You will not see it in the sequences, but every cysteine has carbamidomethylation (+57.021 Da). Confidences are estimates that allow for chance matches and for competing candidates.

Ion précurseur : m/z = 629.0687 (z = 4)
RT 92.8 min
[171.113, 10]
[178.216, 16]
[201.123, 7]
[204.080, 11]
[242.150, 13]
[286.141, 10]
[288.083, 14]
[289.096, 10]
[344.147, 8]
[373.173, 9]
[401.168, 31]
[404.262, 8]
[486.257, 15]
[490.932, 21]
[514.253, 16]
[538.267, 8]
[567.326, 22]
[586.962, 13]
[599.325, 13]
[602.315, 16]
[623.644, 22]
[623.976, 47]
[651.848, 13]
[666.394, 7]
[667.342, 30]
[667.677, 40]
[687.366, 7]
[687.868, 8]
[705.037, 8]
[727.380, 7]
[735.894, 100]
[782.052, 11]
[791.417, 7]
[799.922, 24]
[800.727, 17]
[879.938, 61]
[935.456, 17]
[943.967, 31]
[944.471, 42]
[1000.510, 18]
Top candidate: LGDDLLQCQPAVKFPCGRPWR (99%)
Modified residues: only the fixed ones
Theoretical neutral mass: 2512.2468 Da
Precursor error: -0.4 ppm
Cleavages seen: 13 of 20
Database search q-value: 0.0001
Species: Macaca mulatta
Explained peaks:
b2: 171.113
int(LQ): 242.150
b3: 286.141
int(GDD): 288.083
int(QC): 289.096
int(DDL): 344.147
a4: 373.173
b4: 401.168
a5: 486.257
y12+++: 490.932
b5: 514.253
y8++: 538.267
y14+++: 586.962
y9++: 602.315
y10++: 651.848
y16+++: 667.342
y16+++ M+1: 667.677
y11++: 687.366
y11++ M+1: 687.868
y17+++: 705.037
y12-NH3++: 727.380
y12++: 735.894
y13-NH3++: 791.417
y13++: 799.922
y20+++: 800.727
y14++: 879.938
y15-NH3++: 935.456
y15++: 943.967
y15++ M+1: 944.471
y16++: 1000.510

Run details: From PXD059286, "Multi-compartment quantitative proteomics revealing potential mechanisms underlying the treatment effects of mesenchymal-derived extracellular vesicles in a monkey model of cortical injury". The biological material was derived from Macaca mulatta. Conditions of this sample: material: depleted plasma; health: cortical injury of primary motor cortex; time: 14 days after injury (before second infusion). Digestion protease: trypsin. Acquisition: HCD on Orbitrap Fusion Lumos.